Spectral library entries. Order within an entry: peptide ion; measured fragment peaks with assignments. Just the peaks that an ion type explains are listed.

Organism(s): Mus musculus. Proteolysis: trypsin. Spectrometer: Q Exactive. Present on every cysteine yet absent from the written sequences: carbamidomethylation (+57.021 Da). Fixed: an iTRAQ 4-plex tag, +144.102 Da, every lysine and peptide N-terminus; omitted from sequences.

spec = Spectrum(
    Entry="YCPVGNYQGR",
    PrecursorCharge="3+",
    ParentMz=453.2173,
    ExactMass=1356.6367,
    ions=[(136.076, 53, "imm. Y"), (145.108, 51, "tag ion"), (158.092, 31, "y1-NH3"), (175.119, 92, "y1"), (232.140, 28, "y2"), (308.173, 21, "b1"), (360.199, 25, "y3"), (440.208, 22, "a2"), (468.203, 100, "b2"), (523.262, 23, "y4"), (677.300, 29, "y6-NH3"), (694.327, 55, "y6")]
)
Confidence: almost certain

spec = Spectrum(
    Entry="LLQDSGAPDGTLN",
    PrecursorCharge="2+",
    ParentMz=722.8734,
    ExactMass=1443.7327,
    ions=[(133.061, 25, "y1"), (145.108, 59, "tag ion"), (258.193, 23, "b1"), (371.278, 21, "b2"), (499.338, 36, "b3"), (614.363, 57, "b4"), (701.396, 20, "b5"), (740.404, 26, "b6-H2O"), (758.417, 86, "b6"), (801.459, 23, "a7"), (829.454, 100, "b7")]
)
Confidence: almost certain

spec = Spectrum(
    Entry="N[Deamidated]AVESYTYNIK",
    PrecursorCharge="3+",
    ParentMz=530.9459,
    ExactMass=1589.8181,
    ions=[(136.076, 100, "imm. Y"), (145.109, 36, "tag ion"), (237.123, 15, "int YT-CO"), (260.136, 6, "b1"), (265.118, 5, "int YT"), (278.114, 6, "int YN"), (291.215, 62, "y1"), (331.174, 16, "b2"), (402.246, 7, "a3"), (404.299, 34, "y2"), (430.242, 25, "b3"), (501.316, 16, "y3-NH3"), (518.342, 38, "y3"), (559.284, 32, "b4"), (618.322, 5, "a5"), (628.306, 32, "b5-H2O"), (646.317, 35, "b5"), (664.379, 7, "y4-NH3"), (681.406, 21, "y4"), (765.428, 4, "y5-NH3"), (781.384, 6, "a6"), (782.455, 8, "y5"), (791.370, 12, "b6-H2O"), (809.381, 10, "b6"), (892.419, 16, "b7-H2O"), (910.428, 5, "b7")]
)
Confidence: almost certain

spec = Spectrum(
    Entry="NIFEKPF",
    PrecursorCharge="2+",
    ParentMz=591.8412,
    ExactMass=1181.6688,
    ions=[(120.081, 40, "imm. F"), (145.108, 64, "tag ion"), (259.152, 100, "b1"), (263.139, 44, "y2"), (372.237, 51, "b2"), (460.776, 54, "b5^2+"), (518.307, 26, "y3-NH3"), (535.337, 35, "y3"), (549.316, 40, "int FEK"), (648.347, 36, "b4"), (662.400, 32, "int IFEK"), (664.380, 27, "y4"), (811.448, 54, "y5")]
)
Confidence: almost certain

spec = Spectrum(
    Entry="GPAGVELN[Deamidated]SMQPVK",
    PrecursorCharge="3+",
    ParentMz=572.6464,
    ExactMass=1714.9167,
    ions=[(101.071, 6, "imm. Q"), (104.053, 15, "imm. M"), (145.108, 10, "tag ion"), (169.134, 9, "int PV-CO"), (197.128, 5, "int PV"), (244.171, 10, "y3^2+"), (260.106, 9, "int MQ"), (291.215, 74, "y1"), (342.225, 4, "a3"), (370.221, 14, "b3"), (390.283, 31, "y2"), (427.242, 45, "b4"), (487.336, 100, "y3"), (498.316, 15, "a5"), (526.311, 42, "b5"), (597.384, 6, "y4-H2O"), (598.368, 24, "y4-NH3"), (627.358, 7, "a6"), (655.353, 79, "b6"), (768.438, 19, "b7"), (883.464, 10, "b8"), (942.503, 4, "a9"), (948.494, 5, "y7"), (952.485, 15, "b9-H2O"), (970.497, 13, "b9")]
)
Confidence: almost certain